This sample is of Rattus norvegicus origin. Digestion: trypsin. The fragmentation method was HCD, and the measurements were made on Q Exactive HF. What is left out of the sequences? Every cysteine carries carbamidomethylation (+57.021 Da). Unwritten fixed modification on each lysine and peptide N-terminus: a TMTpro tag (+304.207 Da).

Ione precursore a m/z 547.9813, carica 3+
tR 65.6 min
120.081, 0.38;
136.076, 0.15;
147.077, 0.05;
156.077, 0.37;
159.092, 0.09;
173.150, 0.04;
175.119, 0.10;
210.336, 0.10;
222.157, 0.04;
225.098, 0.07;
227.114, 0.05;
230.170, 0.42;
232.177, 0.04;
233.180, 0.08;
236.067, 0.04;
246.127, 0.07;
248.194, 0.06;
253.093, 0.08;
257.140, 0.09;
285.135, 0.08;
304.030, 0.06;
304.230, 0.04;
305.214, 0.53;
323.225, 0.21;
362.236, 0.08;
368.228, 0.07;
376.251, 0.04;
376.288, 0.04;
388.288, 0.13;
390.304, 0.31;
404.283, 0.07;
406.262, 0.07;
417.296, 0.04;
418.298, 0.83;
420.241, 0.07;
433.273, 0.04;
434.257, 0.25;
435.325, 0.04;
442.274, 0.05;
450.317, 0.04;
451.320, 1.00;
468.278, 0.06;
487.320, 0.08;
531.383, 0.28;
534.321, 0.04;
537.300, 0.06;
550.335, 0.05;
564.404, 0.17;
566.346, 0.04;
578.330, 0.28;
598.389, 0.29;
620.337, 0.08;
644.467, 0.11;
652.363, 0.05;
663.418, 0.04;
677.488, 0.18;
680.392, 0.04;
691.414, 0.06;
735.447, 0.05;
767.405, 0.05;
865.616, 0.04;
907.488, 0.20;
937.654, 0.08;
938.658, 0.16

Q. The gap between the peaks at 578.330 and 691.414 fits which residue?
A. The separation is 113.084, consistent with leucine or isoleucine (L/I) at residue mass 113.084.

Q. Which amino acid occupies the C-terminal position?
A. It is lysine (K).

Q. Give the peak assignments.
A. 451.320 is y1; 598.389 is y2; 735.447 is y3; 368.228 is y3^2; 418.298 is b1; 578.330 is b2; 691.414 is b3; 907.488 is b5; 390.304 is a1; 550.335 is a2; 663.418 is a3; 225.098 is DH-CO internal; 253.093 is DH internal; 257.140 is HF-CO internal; 285.135 is HF internal; 120.081 is Imm-F; 305.214 is whole tag

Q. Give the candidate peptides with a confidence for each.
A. ICLTDHFK
Confidence: very high

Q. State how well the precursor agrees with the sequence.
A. Computed m/z 547.9808, giving +0.9 ppm error.